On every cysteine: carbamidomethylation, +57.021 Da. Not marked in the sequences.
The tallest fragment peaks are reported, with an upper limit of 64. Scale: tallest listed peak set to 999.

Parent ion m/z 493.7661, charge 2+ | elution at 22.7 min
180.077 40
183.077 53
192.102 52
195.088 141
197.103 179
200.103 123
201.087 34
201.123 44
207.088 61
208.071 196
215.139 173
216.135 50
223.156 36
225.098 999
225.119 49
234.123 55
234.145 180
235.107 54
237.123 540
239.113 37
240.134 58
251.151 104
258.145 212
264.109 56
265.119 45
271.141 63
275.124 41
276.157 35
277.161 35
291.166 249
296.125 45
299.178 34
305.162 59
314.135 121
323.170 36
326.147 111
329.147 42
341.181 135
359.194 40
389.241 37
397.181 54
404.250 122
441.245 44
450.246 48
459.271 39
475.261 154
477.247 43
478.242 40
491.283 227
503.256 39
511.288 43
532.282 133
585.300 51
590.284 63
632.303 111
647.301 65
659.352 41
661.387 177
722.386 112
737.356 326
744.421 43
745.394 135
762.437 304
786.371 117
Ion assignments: 234.145 (y2); 291.166 (y3); 404.250 (y4); 491.283 (y5); 661.387 (y7); 762.437 (y8); 450.246 (y9(2+)); 225.098 (b2); 326.147 (b3); 397.181 (b4); 216.135 (y2-H2O); 744.421 (y8-H2O); 441.245 (y9-H2O(2+)); 207.088 (b2-H2O); 478.242 (b5-H2O); 197.103 (a2); 201.123 (int. SL); 239.113 (int. HT); 240.134 (int. AVS-H2O); 258.145 (int. AVS); 359.194 (int. TAVS)
First choice: SHTAVSLGSK
Confidence: near certain
Other contenders: none in contention
Formula: C41H71N13O15; Share of listed intensity explained: 46%; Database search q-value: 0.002; From protein: EF-hand domain-containing protein (LMXM_08_29_1170, E9ALV6); Species: Leishmania mexicana; Peptide ends: one end was not made by the enzyme; Residues whose order the peaks leave open: S9-K10

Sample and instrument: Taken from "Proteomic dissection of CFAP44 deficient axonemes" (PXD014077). Organism(s): Leishmania mexicana MHOM/GT/2001/U1103. Recorded for this sample: strain: MHOM/GT/2001/U1103 Cas9 T7; material: flagellar skeletons (axonemes) of promastigotes; genotype: parental (Cas9 T7); extract: detergent- and salt-insoluble flagellar skeleton fraction. Proteolytic enzyme: trypsin. MS2 spectra: HCD, acquired on Q Exactive.